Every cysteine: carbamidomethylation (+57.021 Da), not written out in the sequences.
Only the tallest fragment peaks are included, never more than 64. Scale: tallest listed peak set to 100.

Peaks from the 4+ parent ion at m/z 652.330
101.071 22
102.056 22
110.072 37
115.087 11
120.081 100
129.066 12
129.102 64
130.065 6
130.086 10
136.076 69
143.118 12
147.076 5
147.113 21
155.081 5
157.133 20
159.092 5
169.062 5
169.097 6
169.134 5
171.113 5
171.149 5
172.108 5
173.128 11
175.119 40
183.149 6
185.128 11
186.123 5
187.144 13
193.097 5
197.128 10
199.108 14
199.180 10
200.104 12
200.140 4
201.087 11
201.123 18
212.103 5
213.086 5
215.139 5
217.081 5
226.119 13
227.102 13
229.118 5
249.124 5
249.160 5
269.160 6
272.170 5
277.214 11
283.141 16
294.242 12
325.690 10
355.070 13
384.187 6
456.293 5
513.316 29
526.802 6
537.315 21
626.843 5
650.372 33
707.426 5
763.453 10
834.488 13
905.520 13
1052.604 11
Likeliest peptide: SSPGQTPEEGAQALAEFAALHGPALR with an M+1 precursor
Est. probability: 0.85
PTMs: none
Monoisotopic mass: 2604.2932 Da
Explained intensity: 43%
Source protein: Tubulin--tyrosine ligase-like protein 12 (TTLL12, Q14166)
Protein's organism: Homo sapiens
Observed mass: 2605.291 Da (M+1 peak)
Order not fixed by the main ion series: S1-L14, A15-E16, P23-L25
Identified fragments:
m/z 175.119: y1
m/z 456.293: y4
m/z 513.316: y5
m/z 650.372: y6
m/z 325.690: y6^2+
m/z 763.453: y7
m/z 834.488: y8
m/z 905.520: y9
m/z 1052.604: y10
m/z 526.802: y10^2+
m/z 626.843: y12^2+
m/z 147.076: a2
m/z 226.119: int(GPA)
m/z 283.141: int(PGQ)
m/z 384.187: int(PGQT)
m/z 101.071: immonium Q
m/z 102.056: immonium E
m/z 110.072: immonium H
m/z 120.081: immonium F

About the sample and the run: The origin of the sample is Homo sapiens. Experimental condition: strain: HUVEC (primary human umbilical vein endothelial cells); material: endothelial cells; treatment: interleukin 1-beta; extract: cytoplasmic fraction; method: Q Exactive, data-dependent acquisition, label-free. Peptides were produced with trypsin as the protease. Precursors were fragmented using HCD.